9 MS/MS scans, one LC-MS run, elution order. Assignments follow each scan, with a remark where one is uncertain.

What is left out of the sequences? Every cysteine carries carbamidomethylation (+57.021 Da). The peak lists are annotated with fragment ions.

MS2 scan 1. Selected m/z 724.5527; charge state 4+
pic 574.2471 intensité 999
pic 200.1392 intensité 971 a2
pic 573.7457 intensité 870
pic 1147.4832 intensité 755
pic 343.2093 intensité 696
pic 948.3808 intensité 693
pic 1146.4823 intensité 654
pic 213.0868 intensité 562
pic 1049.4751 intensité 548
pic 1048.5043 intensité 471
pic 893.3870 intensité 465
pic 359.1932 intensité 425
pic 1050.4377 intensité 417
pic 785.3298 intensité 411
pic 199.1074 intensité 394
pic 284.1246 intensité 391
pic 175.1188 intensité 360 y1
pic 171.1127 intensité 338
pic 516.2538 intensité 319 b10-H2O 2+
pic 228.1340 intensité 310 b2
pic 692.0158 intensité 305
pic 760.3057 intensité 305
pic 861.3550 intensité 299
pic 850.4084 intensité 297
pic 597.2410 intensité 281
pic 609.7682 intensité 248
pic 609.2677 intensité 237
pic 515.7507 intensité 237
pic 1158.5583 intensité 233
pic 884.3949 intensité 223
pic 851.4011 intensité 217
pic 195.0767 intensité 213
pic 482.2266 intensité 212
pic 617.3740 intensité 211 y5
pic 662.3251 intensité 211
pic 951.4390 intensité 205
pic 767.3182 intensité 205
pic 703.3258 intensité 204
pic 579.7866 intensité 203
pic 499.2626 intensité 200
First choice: NLAKPGVTS(+79.97)TSDS(+79.97)EDEDDQEGEKKR, 10% or NLAKPGVTS(+79.97)TS(+79.97)DSEDEDDQEGEKKR, 10% or NLAKPGVTSTS(+79.97)DS(+79.97)EDEDDQEGEKKR, 5% or NLAKPGVT(+79.97)STSDS(+79.97)EDEDDQEGEKKR, 5% or none of these, 70%

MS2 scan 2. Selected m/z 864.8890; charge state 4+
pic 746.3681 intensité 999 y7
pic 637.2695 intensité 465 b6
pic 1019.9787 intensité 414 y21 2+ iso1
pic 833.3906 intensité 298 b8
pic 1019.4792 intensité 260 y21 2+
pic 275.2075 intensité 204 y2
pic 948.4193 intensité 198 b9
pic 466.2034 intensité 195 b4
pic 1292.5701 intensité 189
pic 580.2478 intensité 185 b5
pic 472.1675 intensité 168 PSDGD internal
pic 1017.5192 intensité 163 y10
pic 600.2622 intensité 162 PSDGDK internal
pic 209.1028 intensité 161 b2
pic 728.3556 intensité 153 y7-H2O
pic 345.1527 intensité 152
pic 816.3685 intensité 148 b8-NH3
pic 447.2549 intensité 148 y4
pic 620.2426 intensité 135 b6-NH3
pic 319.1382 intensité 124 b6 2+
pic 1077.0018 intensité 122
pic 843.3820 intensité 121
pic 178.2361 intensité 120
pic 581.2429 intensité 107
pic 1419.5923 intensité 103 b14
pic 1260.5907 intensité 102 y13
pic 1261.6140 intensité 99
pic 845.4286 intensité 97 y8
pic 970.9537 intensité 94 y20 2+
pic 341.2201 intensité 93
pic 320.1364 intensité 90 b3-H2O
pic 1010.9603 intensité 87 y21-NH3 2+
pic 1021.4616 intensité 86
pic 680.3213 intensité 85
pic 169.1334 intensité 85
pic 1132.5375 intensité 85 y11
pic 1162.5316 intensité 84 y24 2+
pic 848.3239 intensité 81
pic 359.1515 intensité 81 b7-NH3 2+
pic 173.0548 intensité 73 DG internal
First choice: HAEQNGPVDGQGDNPGSQAAEHGADTAVPSDGDKK, 90%
PTMs: none; Chemical formula: C139H214N46O58; Calculated monoisotopic mass: 3455.5210 Da; Mass error: +1.7 ppm; Share of listed intensity explained: 80%

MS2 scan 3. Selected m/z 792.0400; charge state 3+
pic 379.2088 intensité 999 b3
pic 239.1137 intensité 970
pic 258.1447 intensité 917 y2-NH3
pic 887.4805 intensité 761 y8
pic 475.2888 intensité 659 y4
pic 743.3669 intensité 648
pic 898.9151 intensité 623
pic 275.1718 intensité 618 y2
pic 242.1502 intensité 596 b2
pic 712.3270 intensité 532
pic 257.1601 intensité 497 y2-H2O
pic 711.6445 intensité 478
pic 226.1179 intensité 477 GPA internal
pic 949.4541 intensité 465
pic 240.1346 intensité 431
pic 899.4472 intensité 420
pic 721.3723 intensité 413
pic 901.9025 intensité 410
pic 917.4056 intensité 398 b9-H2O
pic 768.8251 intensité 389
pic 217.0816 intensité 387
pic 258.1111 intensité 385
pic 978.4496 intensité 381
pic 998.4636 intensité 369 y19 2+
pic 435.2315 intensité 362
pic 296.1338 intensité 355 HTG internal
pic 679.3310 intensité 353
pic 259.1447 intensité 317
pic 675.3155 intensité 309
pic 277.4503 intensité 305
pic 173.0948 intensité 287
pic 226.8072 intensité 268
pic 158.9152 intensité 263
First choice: LQHTGPADDGATRS(+79.97)PSIDSIQK, 50% or LQHTGPADDGAT(+79.97)RSPSIDSIQK, 5% or none of these, 45%

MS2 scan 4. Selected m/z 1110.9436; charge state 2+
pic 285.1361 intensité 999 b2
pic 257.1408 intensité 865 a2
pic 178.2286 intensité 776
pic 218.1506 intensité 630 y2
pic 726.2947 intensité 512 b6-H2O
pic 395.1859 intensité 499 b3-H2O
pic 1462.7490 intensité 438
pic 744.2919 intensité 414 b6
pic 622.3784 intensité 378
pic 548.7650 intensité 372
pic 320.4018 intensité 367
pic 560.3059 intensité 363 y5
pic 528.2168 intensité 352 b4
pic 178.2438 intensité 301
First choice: HFQDSEFS(+79.97)SSQGEDENVAK, 45% or HFQDSEFSSS(+79.97)QGEDENVAK, 25% or HFQDSEFSS(+79.97)SQGEDENVAK, 15% or none of these, 15%

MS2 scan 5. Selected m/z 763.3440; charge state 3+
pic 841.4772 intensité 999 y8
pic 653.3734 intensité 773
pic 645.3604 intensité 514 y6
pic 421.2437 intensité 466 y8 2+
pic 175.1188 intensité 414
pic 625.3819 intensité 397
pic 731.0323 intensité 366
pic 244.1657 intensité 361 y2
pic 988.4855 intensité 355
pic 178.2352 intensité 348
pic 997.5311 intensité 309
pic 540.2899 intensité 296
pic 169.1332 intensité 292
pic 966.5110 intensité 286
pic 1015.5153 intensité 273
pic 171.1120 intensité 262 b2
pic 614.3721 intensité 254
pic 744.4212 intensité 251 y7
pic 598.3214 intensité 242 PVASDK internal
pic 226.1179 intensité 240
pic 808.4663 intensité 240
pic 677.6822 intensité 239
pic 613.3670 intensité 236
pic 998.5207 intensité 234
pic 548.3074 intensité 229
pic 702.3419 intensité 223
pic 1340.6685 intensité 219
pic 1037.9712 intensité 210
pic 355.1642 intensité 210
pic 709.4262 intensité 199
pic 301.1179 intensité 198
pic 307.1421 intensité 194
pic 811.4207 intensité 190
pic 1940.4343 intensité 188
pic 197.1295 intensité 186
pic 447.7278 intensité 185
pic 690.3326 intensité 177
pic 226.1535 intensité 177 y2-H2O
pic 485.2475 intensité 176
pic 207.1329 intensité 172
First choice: VADGQIS(+79.97)TEVS(+79.97)EAPVASDKPK, 55% or VADGQIST(+79.97)EVS(+79.97)EAPVASDKPK, 25% or VADGQIS(+79.97)T(+79.97)EVSEAPVASDKPK, 10%

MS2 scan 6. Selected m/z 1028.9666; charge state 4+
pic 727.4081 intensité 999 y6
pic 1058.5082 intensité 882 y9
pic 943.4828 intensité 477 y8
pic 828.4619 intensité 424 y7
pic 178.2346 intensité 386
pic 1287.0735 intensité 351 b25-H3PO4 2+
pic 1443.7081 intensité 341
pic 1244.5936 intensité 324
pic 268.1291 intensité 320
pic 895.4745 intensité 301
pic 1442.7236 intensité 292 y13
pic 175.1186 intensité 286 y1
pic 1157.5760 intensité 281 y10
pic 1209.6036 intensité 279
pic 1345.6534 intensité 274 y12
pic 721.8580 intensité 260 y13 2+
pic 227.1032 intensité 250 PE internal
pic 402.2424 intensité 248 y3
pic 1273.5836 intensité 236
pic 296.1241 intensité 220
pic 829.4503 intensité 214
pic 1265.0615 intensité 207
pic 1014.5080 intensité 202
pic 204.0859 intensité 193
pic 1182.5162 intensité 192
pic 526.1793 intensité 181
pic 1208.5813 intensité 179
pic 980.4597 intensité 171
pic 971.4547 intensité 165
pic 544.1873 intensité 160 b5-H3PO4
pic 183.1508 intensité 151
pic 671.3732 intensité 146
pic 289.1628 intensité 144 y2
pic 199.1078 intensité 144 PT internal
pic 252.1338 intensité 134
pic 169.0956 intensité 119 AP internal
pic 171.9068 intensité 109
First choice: ESES(+79.97)EAKLDGETASDSESRAETAPLPTSVDDTPEVLNR, 25% or ES(+79.97)ESEAKLDGETASDSESRAETAPLPTSVDDTPEVLNR, 20% or ESESEAKLDGETAS(+79.97)DSESRAETAPLPTSVDDTPEVLNR, 10% or ESESEAKLDGETASDS(+79.97)ESRAETAPLPTSVDDTPEVLNR, 10% or none of these, 35%

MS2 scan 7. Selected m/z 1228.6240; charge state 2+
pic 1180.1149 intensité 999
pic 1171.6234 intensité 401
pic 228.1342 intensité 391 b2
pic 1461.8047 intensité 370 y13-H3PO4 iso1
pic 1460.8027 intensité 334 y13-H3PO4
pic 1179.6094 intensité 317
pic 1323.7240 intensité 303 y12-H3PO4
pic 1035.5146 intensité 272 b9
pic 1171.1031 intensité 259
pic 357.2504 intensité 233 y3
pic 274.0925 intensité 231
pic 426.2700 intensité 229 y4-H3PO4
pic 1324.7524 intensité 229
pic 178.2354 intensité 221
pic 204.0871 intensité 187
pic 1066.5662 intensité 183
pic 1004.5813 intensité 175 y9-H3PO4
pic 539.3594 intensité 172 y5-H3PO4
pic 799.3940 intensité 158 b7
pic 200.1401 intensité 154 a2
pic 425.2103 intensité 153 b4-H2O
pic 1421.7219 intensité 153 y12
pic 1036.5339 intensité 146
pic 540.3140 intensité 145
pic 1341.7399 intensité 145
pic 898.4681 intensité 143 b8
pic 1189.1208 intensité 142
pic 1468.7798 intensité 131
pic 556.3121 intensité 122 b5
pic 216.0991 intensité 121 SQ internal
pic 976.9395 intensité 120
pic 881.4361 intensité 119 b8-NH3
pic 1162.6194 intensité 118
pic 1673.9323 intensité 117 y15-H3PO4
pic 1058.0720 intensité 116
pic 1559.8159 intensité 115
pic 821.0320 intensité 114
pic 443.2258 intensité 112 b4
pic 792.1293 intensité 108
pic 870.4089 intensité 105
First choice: NLSQIENVHGYVLQSHIS(+79.97)PLK, 98%
PTMs: phosphorylation on S18; Chemical formula: C106H171N30O35P; Calculated monoisotopic mass: 2455.2261 Da; Mass error: +3.0 ppm; Share of listed intensity explained: 46%

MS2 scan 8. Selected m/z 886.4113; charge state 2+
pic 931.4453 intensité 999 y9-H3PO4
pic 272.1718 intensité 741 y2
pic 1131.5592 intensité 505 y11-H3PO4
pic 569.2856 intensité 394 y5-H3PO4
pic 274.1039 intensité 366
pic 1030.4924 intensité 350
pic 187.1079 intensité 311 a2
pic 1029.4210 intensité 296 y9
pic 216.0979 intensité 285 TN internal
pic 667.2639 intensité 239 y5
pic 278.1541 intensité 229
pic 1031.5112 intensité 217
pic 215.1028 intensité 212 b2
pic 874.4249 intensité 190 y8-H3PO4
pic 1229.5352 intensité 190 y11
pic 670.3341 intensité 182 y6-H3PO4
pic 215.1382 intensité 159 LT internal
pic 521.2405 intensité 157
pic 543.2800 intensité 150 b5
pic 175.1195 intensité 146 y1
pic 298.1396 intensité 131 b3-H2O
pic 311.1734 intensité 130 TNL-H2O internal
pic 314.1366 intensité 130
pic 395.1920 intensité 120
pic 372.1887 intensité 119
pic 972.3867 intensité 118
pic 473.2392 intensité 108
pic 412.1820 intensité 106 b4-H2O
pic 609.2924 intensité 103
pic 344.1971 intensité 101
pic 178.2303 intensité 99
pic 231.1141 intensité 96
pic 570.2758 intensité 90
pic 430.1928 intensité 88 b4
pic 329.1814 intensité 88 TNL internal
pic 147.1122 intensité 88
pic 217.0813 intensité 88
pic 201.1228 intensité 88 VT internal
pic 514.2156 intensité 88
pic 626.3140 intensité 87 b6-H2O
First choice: DVTNLTVGGFTPMS(+79.97)PR, 99%
PTMs: phosphorylation on S14; Chemical formula: C73H119N20O27PS; Calculated monoisotopic mass: 1770.8012 Da; Mass error: +3.9 ppm; Share of listed intensity explained: 68%

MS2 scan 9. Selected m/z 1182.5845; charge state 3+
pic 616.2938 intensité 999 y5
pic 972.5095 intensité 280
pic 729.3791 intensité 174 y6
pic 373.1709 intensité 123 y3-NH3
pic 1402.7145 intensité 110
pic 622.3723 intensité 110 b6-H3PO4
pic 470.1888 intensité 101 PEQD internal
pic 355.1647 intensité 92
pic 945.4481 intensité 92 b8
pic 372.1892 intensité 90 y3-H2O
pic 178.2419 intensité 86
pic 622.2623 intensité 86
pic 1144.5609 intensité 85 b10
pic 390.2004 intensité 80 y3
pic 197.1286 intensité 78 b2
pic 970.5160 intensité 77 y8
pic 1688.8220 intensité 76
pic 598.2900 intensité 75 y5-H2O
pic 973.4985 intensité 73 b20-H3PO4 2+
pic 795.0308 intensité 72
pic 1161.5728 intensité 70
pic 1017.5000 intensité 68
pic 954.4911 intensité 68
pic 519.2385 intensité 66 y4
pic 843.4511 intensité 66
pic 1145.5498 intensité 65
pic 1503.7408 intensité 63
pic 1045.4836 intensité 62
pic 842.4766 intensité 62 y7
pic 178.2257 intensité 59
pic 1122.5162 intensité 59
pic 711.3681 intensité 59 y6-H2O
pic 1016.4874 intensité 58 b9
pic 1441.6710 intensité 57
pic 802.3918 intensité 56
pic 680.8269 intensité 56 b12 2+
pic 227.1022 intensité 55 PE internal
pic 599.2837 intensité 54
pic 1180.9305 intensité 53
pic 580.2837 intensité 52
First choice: VPLSRS(+79.97)PQAQDTLGSLAGGQTGCTIQLLPEQDK, 70% or VPLS(+79.97)RSPQAQDTLGSLAGGQTGCTIQLLPEQDK, 15%

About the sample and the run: Derived from Mus musculus. Sample details: strain: C57; material: sensorimotor cortex homogenate; treatment: alpha-synuclein preformed fibrils; time: 3 months post-injection; extract: phosphopeptide enrichment (PolyMAC). The proteins were cleaved with trypsin. MS instrument: Orbitrap Fusion Lumos | fragmentation: HCD.